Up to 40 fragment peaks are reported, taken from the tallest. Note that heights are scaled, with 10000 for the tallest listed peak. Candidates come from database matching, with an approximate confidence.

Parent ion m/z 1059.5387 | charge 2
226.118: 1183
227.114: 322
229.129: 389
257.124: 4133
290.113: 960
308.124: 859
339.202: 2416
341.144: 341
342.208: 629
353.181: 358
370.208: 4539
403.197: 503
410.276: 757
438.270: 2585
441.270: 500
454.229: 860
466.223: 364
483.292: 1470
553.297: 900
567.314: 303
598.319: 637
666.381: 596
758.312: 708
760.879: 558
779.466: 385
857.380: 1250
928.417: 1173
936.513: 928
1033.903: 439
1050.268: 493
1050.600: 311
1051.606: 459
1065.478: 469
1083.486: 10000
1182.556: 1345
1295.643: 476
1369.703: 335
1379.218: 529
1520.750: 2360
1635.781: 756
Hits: {"[+43.0058]-NVLLDPQLVPGGGASEMAVAH": "strong"}
Elemental formula: C91H148N26O30S
Calculated mass: 2117.0575 Da
Mass error: +2.5 ppm
Matched intensity: 75%
Source protein: T-complex protein 1 subunit gamma (CCT3, P49368)
Protein positions: 400-420
Residues whose order the peaks leave open: N1-V2, P6-Q7, P10-V19, A20-H21
Peak identities:
226.118: 1183 internal PQ
227.114: 322 y2
229.129: 389 a2
257.124: 4133 b2
290.113: 960 n/a
308.124: 859 n/a
339.202: 2416 internal PQL
341.144: 341 internal DPQ
342.208: 629 n/a
353.181: 358 b3-17
370.208: 4539 b3
403.197: 503 n/a
410.276: 757 n/a
438.270: 2585 internal PQLV
441.270: 500 internal VLLD
454.229: 860 internal LDPQ
466.223: 364 n/a
483.292: 1470 b4
553.297: 900 n/a
567.314: 303 n/a
598.319: 637 b5
666.381: 596 n/a
758.312: 708 n/a
760.879: 558 y16^2
779.466: 385 n/a
857.380: 1250 n/a
928.417: 1173 n/a
936.513: 928 b8
1033.903: 439 n/a
1050.268: 493 n/a
1050.600: 311 n/a
1051.606: 459 n/a
1065.478: 469 y12-18
1083.486: 10000 y12
1182.556: 1345 y13
1295.643: 476 y14
1369.703: 335 n/a
1379.218: 529 n/a
1520.750: 2360 y16
1635.781: 756 y17

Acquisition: Sample species: Homo sapiens. Conditions of this sample: strain: BT-474; material: cultured breast cancer cells; extract: full proteome, hydrophilic strong anion exchange fractionation; fraction: 11. Fragmentation | HCD.